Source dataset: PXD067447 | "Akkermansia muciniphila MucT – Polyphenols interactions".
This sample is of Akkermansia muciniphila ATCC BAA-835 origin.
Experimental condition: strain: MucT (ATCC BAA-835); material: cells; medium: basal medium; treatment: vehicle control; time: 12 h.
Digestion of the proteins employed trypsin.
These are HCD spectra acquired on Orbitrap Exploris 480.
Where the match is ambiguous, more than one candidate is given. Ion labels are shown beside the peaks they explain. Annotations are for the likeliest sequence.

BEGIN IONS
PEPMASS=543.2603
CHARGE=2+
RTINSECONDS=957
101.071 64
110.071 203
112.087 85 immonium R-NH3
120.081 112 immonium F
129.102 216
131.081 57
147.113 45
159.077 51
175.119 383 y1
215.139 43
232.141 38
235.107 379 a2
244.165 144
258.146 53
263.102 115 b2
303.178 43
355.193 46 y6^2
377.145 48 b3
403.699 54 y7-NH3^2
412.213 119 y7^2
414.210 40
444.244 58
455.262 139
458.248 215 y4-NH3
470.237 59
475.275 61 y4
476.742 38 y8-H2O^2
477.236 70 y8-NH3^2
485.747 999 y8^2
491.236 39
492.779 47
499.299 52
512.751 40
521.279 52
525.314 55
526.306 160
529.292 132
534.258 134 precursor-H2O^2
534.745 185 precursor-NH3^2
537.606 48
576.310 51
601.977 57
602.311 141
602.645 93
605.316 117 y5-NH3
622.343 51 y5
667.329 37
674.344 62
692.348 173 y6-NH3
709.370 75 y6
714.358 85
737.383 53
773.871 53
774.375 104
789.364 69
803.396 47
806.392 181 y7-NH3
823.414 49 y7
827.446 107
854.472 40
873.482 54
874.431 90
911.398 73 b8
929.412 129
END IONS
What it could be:
1. DFNSFGSRR | 99%
Mods: none
Precursor error: +1.0 ppm
Matched intensity: 54%
Backbone bonds with an ion: 6 of 8
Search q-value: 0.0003
Observed mass: 1084.506 Da
Order not shown by the fragments: G6-R8